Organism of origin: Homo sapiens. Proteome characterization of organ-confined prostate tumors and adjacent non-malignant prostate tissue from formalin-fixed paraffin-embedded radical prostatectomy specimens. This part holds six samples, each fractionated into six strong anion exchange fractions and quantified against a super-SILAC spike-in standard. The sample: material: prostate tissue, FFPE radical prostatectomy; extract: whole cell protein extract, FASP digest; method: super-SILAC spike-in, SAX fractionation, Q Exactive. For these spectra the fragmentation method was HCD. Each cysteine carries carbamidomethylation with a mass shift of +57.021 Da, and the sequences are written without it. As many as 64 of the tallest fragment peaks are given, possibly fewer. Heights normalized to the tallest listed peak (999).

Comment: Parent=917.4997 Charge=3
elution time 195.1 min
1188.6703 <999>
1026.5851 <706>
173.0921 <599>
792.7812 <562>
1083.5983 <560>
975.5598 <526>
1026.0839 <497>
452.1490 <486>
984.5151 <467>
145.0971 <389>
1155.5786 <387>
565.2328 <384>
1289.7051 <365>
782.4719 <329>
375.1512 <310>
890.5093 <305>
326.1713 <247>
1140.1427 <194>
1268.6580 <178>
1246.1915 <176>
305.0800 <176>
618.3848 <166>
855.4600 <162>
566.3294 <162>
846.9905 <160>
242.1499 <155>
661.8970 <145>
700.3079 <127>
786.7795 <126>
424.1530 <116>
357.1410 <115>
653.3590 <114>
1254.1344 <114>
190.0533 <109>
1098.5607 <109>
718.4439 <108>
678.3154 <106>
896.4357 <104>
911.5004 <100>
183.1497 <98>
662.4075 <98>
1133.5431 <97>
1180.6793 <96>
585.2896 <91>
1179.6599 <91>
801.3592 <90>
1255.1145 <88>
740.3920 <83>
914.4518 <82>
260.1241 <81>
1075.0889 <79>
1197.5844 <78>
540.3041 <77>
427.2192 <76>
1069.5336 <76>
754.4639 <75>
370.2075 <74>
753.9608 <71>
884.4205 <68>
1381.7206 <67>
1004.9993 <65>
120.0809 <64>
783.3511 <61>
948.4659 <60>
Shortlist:
1) TASDPLDTLGSEGALSPGGVASLLRLPR (confidence 99%)
Error: +5.9 ppm; Bond coverage: 15 of 27; Precursor neutral mass: 2749.477 Da
Identified fragments:
1188.6703 <999> [y24²⁺]
1026.5851 <706> [y21²⁺+i]
173.0921 <599> [b2]
792.7812 <562> [unknown]
1083.5983 <560> [y22²⁺]
975.5598 <526> [y20²⁺]
1026.0839 <497> [y21²⁺]
452.1490 <486> [unknown]
984.5151 <467> [unknown]
145.0971 <389> [a2]
1155.5786 <387> [unknown]
565.2328 <384> [unknown]
1289.7051 <365> [y26²⁺]
782.4719 <329> [y16²⁺]
375.1512 <310> [b4]
890.5093 <305> [y18²⁺]
326.1713 <247> [DPL internal]
1140.1427 <194> [y23²⁺]
1268.6580 <178> [unknown]
1246.1915 <176> [y25²⁺]
305.0800 <176> [unknown]
618.3848 <166> [y12²⁺]
855.4600 <162> [unknown]
566.3294 <162> [unknown]
846.9905 <160> [y17²⁺]
242.1499 <155> [GAL internal]
661.8970 <145> [y13²⁺]
700.3079 <127> [b7]
786.7795 <126> [unknown]
424.1530 <116> [unknown]
357.1410 <115> [b4-H2O]
653.3590 <114> [unknown]
1254.1344 <114> [unknown]
190.0533 <109> [unknown]
1098.5607 <109> [unknown]
718.4439 <108> [y14²⁺]
678.3154 <106> [unknown]
896.4357 <104> [b9-H2O]
911.5004 <100> [p-H2O³⁺]
183.1497 <98> [unknown]
662.4075 <98> [unknown]
1133.5431 <97> [unknown]
1180.6793 <96> [unknown]
585.2896 <91> [b6]
1179.6599 <91> [y24-H2O²⁺]
801.3592 <90> [b8]
1255.1145 <88> [unknown]
740.3920 <83> [unknown]
914.4518 <82> [b9]
260.1241 <81> [b3]
1075.0889 <79> [y22-NH3²⁺]
1197.5844 <78> [unknown]
540.3041 <77> [PLDTL internal]
427.2192 <76> [PLDT internal]
1069.5336 <76> [unknown]
754.4639 <75> [y15²⁺+i]
370.2075 <74> [unknown]
753.9608 <71> [y15²⁺]
884.4205 <68> [unknown]
1381.7206 <67> [unknown]
1004.9993 <65> [unknown]
120.0809 <64> [unknown]
783.3511 <61> [b8-H2O]
948.4659 <60> [unknown]